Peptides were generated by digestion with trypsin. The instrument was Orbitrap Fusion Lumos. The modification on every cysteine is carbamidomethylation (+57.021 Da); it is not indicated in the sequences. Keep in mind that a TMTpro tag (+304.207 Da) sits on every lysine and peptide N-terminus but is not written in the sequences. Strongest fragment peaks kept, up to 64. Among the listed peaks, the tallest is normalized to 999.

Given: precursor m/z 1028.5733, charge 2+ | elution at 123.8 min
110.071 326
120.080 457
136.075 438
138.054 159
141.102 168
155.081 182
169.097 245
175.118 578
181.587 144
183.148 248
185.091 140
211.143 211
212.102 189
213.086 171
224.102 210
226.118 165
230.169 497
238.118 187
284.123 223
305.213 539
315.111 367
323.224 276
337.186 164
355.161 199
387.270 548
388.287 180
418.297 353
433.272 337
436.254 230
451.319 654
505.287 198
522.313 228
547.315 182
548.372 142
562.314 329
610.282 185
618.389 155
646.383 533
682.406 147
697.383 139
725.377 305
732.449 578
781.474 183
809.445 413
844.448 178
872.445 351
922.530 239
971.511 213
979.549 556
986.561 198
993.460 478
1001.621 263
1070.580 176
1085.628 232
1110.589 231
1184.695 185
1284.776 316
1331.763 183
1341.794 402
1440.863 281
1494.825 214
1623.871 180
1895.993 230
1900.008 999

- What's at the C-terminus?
  Arginine (R)

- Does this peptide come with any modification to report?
  No.

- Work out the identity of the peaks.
  - 175.118: y1
- 387.270: y3
- 986.561: y9
- 1085.628: y10
- 1184.695: y11
- 1331.763: y12
- 1494.825: y13
- 1623.871: y14
- 433.272: b1
- 562.314: b2
- 725.377: b3
- 872.445: b4
- 971.511: b5
- 1070.580: b6
- 697.383: a3
- 844.448: a4
- 120.080: immonium F
- 136.075: immonium Y
- 305.213: cleaved tag

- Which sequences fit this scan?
  1. QEYFVVAATLQDVIR (0.99)

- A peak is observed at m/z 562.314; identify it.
  The m/z 562.314 peak is b2, meaning the first 2 residues (QE), charge 1+.